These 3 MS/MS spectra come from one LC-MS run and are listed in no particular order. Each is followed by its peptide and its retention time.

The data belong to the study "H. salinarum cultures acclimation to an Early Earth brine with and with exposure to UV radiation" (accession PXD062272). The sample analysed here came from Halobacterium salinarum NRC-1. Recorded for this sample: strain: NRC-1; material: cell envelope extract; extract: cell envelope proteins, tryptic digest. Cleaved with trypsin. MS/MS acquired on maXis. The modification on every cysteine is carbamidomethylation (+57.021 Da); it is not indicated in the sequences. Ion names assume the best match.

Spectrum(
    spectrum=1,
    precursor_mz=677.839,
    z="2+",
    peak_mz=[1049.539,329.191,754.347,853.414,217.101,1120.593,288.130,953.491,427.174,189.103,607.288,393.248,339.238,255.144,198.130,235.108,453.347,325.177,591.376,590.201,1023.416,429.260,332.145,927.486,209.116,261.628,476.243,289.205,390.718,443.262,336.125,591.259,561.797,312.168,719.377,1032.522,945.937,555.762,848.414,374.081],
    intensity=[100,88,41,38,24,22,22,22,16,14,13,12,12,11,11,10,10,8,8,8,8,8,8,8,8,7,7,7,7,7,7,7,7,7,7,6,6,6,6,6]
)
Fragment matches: 329.191 is y3 +GPR, 607.288 is y5 +YD, 754.347 is y6 +F, 853.414 is y7 +V, 1049.539 is y9 +PV, 1120.593 is y10 +A, 235.108 is b2 +FS, 255.144 is y2-17, 312.168 is y3-17, 1032.522 is y9-17, 217.101 is b2-18, 288.130 is b3-18, 443.262 is int. PVVF
Putative peptide: FSAPVVFYDGPR
Estimated probability: 0.99
Recorded at 17.6 min

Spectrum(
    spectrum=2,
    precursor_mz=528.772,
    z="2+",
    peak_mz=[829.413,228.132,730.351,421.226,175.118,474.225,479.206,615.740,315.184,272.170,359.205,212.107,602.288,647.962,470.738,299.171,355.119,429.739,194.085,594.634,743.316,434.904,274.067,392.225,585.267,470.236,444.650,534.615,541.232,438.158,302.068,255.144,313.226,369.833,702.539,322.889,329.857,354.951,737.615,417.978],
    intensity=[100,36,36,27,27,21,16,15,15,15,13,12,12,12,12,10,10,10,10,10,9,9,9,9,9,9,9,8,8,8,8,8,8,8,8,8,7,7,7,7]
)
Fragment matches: 175.118 is y1 +R, 272.170 is y2 +P, 359.205 is y3 +S, 474.225 is y4 +D, 602.288 is y5 +Q, 730.351 is y6 +Q, 829.413 is y7 +V, 228.132 is b2 +VQ, 255.144 is y2-17, 585.267 is y5-17, 470.236 is y8-18^2
Putative peptide: VQVQQDSPR
Estimated probability: 0.99
Recorded at 5.0 min

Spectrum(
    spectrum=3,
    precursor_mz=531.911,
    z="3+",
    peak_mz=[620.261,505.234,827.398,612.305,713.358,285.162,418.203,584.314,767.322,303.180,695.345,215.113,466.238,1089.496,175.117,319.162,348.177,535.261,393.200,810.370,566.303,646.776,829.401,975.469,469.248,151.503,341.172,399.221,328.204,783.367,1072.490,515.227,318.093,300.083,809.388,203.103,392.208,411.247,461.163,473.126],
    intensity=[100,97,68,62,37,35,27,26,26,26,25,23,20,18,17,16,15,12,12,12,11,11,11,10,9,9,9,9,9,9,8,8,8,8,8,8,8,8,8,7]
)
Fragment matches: 175.117 is y1 +R, 303.180 is y3 +AG, 418.203 is y4 +D, 505.234 is y5 +S, 620.261 is y6 +D, 767.322 is y7 +F, 285.162 is b3 +AGR, 612.305 is b6 +PTE, 713.358 is b7 +T, 827.398 is b8 +N, 1089.496 is b10 +FD, 215.113 is y2-17, 646.776 is y12-17^2, 466.238 is b5-17, 695.345 is b7-18, 348.177 is b7-18^2, 809.388 is b8-18, 810.370 is b8-17, 1072.490 is b10-17, 584.314 is a6, 300.083 is int. DSD-18, 318.093 is int. DSD
Putative peptide: AGRPTETNFDSDAGR
Estimated probability: 0.99
Recorded at 7.9 min